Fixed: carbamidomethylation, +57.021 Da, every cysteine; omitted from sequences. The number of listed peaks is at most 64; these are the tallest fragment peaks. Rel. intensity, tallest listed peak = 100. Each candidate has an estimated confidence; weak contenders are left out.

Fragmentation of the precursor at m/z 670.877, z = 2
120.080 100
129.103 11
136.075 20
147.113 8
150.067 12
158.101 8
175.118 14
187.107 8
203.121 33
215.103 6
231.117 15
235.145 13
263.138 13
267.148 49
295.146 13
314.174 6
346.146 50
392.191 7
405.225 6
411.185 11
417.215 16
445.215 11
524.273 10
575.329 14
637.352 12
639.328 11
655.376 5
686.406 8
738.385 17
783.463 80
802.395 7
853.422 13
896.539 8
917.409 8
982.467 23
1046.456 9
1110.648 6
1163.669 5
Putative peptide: MVDVIPPSEILK (almost certain, 99%)
Monoisotopic mass: 1339.7421 Da
Bond coverage: 6 of 11
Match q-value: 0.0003
From protein: Mitochondrial proton/calcium exchanger protein (Letm1, Q5XIN6)
Position in protein: 514-525
Taxon: Rattus norvegicus
Residues whose order the peaks leave open: M1-V2, P7-L11
Annotation:
- 129.103: y1-18
- 147.113: y1
- 203.121: a2
- 231.117: b2
- 314.174: VDV internal
- 346.146: b3
- 417.215: a4
- 445.215: b4
- 524.273: PPSEI internal
- 686.406: y6
- 783.463: y7
- 896.539: y8
- 1110.648: y10

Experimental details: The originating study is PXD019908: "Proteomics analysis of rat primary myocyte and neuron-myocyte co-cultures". Sample origin: Rattus norvegicus. The sample: material: neonatal cardiomyocyte and sympathetic neuron co-culture cells; treatment: co-culture with sympathetic stellate neurons. The proteins underwent trypsin digestion. The data come from Q Exactive.